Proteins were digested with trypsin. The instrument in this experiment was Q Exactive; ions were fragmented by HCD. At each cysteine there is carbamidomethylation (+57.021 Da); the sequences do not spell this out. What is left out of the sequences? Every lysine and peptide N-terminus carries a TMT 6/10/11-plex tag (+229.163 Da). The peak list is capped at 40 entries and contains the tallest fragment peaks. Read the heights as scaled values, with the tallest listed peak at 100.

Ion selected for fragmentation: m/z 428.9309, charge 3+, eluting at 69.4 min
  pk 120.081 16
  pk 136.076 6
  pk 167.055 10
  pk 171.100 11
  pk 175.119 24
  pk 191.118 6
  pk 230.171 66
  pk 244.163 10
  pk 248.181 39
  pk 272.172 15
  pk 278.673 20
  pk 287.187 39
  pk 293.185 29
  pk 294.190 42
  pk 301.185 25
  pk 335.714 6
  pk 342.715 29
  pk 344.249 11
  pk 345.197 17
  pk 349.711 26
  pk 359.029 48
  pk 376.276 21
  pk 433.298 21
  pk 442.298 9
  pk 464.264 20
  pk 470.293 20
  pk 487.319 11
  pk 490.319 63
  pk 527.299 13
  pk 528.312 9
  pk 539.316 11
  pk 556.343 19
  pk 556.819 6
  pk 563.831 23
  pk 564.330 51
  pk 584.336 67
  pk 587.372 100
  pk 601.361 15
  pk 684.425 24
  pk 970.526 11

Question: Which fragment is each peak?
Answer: 376.276 y1 +K; 433.298 y2 +G; 490.319 y3 +G; 587.372 y4 +P; 294.190 y4(2+); 684.425 y5 +P; 342.715 y5(2+); 487.319 b2 +RT; 244.163 b2(2+); 601.361 b3 +N; 301.185 b3(2+); 349.711 b4(2+) +P; 470.293 b2-NH3; 584.336 b3-NH3; 230.171 intact tag

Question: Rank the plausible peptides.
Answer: RTNPPGGK (prob. 0.99)

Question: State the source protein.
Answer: Jupiter microtubule associated homolog 2 (JPT2, Q9H910), residues 60 to 67.

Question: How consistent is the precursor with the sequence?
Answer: Using the theoretical m/z of 428.9311, one obtains an error of -0.5 ppm.

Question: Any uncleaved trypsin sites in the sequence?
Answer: The number of missed sites is 1: after R1.